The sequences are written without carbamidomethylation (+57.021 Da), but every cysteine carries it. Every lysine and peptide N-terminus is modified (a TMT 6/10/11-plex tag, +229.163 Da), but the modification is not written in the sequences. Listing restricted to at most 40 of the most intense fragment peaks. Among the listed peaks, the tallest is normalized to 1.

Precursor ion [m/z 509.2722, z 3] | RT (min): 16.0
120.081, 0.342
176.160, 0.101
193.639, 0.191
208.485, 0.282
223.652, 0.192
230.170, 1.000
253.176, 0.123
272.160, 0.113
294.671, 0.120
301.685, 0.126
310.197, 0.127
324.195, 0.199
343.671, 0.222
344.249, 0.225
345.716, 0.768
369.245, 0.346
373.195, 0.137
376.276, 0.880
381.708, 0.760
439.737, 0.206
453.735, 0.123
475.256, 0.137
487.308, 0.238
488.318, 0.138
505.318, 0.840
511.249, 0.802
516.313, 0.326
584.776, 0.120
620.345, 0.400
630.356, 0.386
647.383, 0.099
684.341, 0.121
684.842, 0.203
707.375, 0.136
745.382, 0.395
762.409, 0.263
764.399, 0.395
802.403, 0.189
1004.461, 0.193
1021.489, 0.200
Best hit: RFNDGSDEK
P(correct): 99%
Modified residues: only the fixed ones
Elemental formula: C59[13C]8H106N16[15N]2O22
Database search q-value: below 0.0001
Organism: Homo sapiens
Neutral mass: 1524.795 Da
Order taken from the database: F2-N3
Explained peaks:
376.276 → y1
505.318 → y2
620.345 → y3
707.375 → y4
764.399 → y5
193.639 → b1²⁺
647.383 → b3
324.195 → b3²⁺
762.409 → b4
381.708 → b4²⁺
453.735 → b6²⁺
1021.489 → b7
511.249 → b7²⁺
487.308 → y2-H2O
516.313 → b2-NH3
630.356 → b3-NH3
745.382 → b4-NH3
373.195 → b4-NH3²⁺
802.403 → b5-NH3
1004.461 → b7-NH3
120.081 → immonium F
230.170 → tag ion

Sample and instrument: Biological source: Homo sapiens. Sample conditions: run type: fraction series; material: cells; fraction: 3. Digestion of the proteins employed trypsin. Mass spectrometer: Q Exactive HF. Fragmentation method: HCD.